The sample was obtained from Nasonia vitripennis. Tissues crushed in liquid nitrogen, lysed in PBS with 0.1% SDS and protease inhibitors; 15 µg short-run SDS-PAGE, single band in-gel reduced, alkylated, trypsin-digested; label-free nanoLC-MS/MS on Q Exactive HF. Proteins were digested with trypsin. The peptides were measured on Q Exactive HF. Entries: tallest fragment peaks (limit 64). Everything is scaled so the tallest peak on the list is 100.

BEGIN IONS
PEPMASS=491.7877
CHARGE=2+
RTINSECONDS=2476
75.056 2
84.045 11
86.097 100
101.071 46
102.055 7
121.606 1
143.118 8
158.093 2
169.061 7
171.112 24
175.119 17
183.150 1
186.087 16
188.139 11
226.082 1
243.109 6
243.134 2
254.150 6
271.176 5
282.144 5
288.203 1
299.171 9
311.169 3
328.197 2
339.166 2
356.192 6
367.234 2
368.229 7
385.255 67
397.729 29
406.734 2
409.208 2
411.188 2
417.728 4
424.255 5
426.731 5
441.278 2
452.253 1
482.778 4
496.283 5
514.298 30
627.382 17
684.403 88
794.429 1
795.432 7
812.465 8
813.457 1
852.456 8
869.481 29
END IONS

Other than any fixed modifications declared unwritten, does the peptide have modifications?
Negative.

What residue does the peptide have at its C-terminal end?
Arginine, symbol R.

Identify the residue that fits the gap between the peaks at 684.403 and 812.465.
The residue matching the gap of 128.062 is glutamine (Q), residue mass 128.059.

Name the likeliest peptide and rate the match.
LGQGLEPIR
P(correct): 0.99

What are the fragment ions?
84.045 (E-H2O immonium), 86.097 (L/I immonium), 101.071 (Q immonium), 102.055 (E immonium), 143.118 (a2), 158.093 (y1-NH3), 171.112 (b2), 175.119 (y1), 186.087 (internal GQ), 243.109 (internal GQG), 243.134 (internal LE), 271.176 (a3), 282.144 (b3-NH3), 288.203 (y2), 299.171 (b3), 328.197 (a4), 339.166 (b4-NH3), 356.192 (b4), 368.229 (y3-NH3), 385.255 (y3), 397.729 (y7-H2O^2+), 406.734 (y7^2+), 426.731 (y8-NH3^2+), 452.253 (b5-NH3), 482.778 (parent-H2O^2+), 496.283 (y4-H2O), 514.298 (y4), 627.382 (y5), 684.403 (y6), 795.432 (y7-NH3), 812.465 (y7), 852.456 (y8-NH3), 869.481 (y8)